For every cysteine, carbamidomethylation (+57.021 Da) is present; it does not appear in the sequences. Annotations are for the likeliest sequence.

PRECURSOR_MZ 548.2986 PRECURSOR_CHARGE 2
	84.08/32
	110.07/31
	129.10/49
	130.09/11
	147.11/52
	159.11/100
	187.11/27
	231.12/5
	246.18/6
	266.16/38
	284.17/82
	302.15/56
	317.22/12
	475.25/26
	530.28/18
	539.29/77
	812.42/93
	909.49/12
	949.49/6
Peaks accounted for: 84.08 -> imm. K-NH3, 110.07 -> imm. H, 129.10 -> y1-H2O, 130.09 -> y1-NH3, 147.11 -> y1, 159.11 -> a2, 187.11 -> b2, 266.16 -> y2-H2O, 284.17 -> y2, 475.25 -> b9²⁺, 539.29 -> precursor-H2O²⁺, 812.42 -> b8, 909.49 -> y8, 949.49 -> b9
Candidate peptides:
1. SVSGRLPN(deam)HK (75%)
Neutral mass: 1094.583 Da

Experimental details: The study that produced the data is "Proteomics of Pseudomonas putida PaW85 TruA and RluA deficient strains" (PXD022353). The sample is from Pseudomonas putida KT2440. Sample details: strain: PaW85 (KT2440 isogenic); material: whole cells; genotype: truA deletion; medium: M9 glucose + casamino acids; time: mid-log phase. The peptides come from proteins digested with trypsin. MS/MS acquired on LTQ Orbitrap XL.